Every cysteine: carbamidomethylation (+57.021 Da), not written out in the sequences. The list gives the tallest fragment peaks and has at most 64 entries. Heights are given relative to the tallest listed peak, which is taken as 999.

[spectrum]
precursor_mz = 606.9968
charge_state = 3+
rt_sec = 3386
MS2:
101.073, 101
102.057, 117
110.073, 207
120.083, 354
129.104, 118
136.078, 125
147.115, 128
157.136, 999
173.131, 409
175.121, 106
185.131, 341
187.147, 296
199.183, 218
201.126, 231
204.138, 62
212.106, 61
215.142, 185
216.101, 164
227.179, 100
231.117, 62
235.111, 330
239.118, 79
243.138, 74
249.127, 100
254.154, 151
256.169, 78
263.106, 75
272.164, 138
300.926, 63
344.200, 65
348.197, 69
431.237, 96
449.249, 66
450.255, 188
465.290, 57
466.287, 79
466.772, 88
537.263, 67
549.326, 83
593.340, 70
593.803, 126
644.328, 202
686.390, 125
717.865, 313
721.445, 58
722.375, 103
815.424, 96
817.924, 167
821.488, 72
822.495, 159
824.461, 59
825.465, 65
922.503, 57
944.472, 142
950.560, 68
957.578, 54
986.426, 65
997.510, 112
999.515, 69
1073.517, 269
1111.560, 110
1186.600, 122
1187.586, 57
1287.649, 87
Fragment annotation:
y(1) 175.121
y(3) 450.255
y(4) 549.326
y(6) 815.424
y(7) 944.472
y(8) 1073.517
y(8) 2+ 537.263
y(9) 1186.600
y(9) 2+ 593.803
y(10) 1287.649
y(10) 2+ 644.328
y(11) 2+ 717.865
y(13) 2+ 817.924
b(2) 185.131
b(3) 272.164
b(3)-H2O 254.154
a(2) 157.136
int IS-CO 173.131
int TI-CO 187.147
int IS 201.126
int TI 215.142
int FT-H2O 231.117
int IE 243.138
int FT 249.127
int SIF 348.197
int SIFT 449.249
immonium Q 101.073
immonium E 102.057
immonium H 110.073
immonium F 120.083
Possible peptides:
1. AISIFTIEEEHVFQR | strong, 90%
Precursor mass error: +20.5 ppm
Explained intensity: 64%
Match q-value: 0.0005
Protein match: Fatty acid biosynthesis transcriptional regulator (fapR, A0A1D2LRS4)
Residues whose order the peaks leave open: A1-I2, E10-H11, F13-Q14

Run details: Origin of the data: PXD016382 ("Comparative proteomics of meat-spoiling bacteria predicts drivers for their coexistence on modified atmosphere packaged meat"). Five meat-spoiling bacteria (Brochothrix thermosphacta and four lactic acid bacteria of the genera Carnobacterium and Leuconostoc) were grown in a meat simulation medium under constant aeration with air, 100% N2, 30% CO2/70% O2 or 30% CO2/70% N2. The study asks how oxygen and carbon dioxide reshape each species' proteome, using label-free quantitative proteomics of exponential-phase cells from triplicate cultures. The sample: material: bacterial cells; medium: meat simulation medium; time: exponential growth phase. Cleaved with trypsin. Instrument: Q Exactive HF-X (fragmentation by HCD).